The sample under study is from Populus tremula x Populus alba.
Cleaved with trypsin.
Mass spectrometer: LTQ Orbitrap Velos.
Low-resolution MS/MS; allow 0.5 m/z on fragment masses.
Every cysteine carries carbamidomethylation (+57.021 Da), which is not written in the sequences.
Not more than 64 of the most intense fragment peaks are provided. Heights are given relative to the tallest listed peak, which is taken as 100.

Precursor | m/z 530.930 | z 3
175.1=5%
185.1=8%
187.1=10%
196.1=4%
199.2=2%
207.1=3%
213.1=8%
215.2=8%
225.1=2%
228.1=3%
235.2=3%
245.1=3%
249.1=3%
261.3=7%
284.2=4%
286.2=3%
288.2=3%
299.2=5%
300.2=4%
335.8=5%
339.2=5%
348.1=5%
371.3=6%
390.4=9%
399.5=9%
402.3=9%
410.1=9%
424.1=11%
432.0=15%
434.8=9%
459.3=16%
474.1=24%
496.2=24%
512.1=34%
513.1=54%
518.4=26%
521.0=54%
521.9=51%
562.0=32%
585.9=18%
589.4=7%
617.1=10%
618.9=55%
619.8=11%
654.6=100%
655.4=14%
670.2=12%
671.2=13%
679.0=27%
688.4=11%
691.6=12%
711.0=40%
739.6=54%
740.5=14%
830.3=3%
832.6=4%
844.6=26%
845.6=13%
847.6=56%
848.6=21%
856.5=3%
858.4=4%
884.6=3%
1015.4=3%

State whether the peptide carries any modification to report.
No modification to report.

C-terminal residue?
That is arginine (R).

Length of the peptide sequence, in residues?
14 residues.

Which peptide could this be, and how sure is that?
LGIANPDFEDEKSR
How sure: 0.99

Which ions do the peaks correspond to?
y1 175.1
y2-17 245.1
b3 284.2
y3 390.4
y8^2+ 513.1
y9^2+ 562.0
y10^2+ 618.9
y11^2+ 654.6
y12^2+ 711.0
y13^2+ 739.6

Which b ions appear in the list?
b3.